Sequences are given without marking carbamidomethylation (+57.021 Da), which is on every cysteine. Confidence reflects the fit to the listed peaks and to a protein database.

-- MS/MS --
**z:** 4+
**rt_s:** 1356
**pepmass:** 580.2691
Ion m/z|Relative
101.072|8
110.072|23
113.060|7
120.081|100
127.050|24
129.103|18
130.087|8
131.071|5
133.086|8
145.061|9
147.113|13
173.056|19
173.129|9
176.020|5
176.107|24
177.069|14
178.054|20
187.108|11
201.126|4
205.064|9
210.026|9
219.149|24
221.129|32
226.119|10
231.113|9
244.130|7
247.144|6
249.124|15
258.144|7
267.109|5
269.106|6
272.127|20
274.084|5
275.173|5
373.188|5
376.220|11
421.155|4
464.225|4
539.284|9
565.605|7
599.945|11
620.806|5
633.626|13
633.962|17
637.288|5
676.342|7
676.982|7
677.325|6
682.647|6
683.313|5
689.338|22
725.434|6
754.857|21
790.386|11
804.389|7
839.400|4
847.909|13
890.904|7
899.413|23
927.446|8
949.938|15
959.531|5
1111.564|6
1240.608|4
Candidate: NVFSCSVM[+15.9949]HEALHNHYTQK (confident)
Modifications: oxidation on M8; Formula: C99H148N30O31S2; Monoisotopic mass: 2317.0368 Da; Bonds covered: 10 of 18; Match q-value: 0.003; Observed mass: 2317.047 Da; Cleavage: one end was not made by the enzyme; Residues whose order the peaks leave open: N1-M8, A11-L12
Annotation: 147.113 y1, 275.173 y2, 376.220 y3, 539.284 y4, 676.342 y5, 226.119 y5+++, 790.386 y6, 927.446 y7, 464.225 y7++, 1111.564 y9, 1240.608 y10, 620.806 y10++, 689.338 y11++, 129.103 y1-H2O, 130.087 y1-NH3, 258.144 y2-NH3, 101.072 immonium Q, 110.072 immonium H, 120.081 immonium F

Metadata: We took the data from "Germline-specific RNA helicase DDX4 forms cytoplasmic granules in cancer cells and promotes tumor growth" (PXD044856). Sampled organism(s): Homo sapiens. Experimental condition: treatment: anti-DDX4 immunoprecipitation; extract: immunoprecipitate. Protease for the digest: trypsin. Fragment spectra were generated by HCD and measured on LTQ Orbitrap Elite.